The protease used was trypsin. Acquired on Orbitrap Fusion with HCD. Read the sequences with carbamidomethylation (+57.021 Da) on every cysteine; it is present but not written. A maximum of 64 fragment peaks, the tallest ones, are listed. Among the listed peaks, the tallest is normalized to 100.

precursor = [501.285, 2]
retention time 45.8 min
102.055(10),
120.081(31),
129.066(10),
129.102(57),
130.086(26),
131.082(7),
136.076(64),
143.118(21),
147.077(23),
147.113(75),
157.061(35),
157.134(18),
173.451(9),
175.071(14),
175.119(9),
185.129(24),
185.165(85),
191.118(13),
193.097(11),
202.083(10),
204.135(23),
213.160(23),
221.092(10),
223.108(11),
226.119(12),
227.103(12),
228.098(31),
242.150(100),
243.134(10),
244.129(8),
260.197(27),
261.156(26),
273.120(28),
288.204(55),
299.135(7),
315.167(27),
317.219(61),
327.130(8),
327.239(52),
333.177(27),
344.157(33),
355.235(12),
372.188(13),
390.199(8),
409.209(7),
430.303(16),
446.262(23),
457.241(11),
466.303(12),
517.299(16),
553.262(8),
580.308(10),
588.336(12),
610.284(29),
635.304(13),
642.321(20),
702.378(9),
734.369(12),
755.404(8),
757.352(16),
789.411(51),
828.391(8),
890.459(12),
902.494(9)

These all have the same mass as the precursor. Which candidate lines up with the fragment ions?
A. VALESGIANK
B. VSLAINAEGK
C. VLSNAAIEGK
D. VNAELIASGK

Option: C; peptide: VLSNAAIEGK.

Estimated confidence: near certain
Annotation: [(147.113, "y1"), (204.135, "y2"), (333.177, "y3"), (446.262, "y4"), (517.299, "y5"), (588.336, "y6"), (702.378, "y7"), (789.411, "y8"), (902.494, "y9"), (213.160, "b2"), (129.102, "y1-H2O"), (130.086, "y1-NH3"), (315.167, "y3-H2O"), (185.165, "a2"), (273.120, "SNA internal"), (344.157, "SNAA internal"), (102.055, "imm E")]
Probably mixed in: SSAFGYENK (2+), giving b2 175.071, y2 261.156, y3 390.199, y4 553.262, y5 610.284, y6 757.352, y7 828.391